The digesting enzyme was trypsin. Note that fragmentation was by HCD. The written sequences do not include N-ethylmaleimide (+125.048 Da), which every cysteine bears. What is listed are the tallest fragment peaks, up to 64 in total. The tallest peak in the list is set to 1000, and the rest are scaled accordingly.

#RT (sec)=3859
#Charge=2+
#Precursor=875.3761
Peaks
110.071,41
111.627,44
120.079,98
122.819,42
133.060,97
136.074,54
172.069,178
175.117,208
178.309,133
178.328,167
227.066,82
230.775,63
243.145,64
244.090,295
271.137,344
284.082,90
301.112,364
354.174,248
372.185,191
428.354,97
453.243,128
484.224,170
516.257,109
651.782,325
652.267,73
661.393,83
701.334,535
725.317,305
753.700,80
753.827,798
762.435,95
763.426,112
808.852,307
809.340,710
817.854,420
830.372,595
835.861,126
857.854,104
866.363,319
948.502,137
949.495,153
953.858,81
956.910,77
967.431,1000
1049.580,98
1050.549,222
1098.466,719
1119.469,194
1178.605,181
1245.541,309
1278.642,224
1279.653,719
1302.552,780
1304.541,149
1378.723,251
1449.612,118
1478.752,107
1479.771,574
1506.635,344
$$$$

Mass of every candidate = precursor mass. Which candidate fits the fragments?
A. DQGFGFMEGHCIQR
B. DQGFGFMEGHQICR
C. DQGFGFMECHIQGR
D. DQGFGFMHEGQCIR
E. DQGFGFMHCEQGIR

Option D: DQGFGFMHEGQCIR.

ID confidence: near certain
What each peak is:
110.071: imm. H
120.079: imm. F
175.117: y1
227.066: b2-NH3
244.090: b2
284.082: b3-NH3
301.112: b3
484.224: y7 2+
516.257: y3
651.782: y10 2+
652.267: b6
701.334: y5
725.317: y11 2+
753.827: y12 2+
808.852: y13-H2O 2+
809.340: y13-NH3 2+
817.854: y13 2+
830.372: y6
866.363: precursor-H2O 2+
967.431: y7
1098.466: y8
1245.541: y9
1302.552: y10
1449.612: y11
1506.635: y12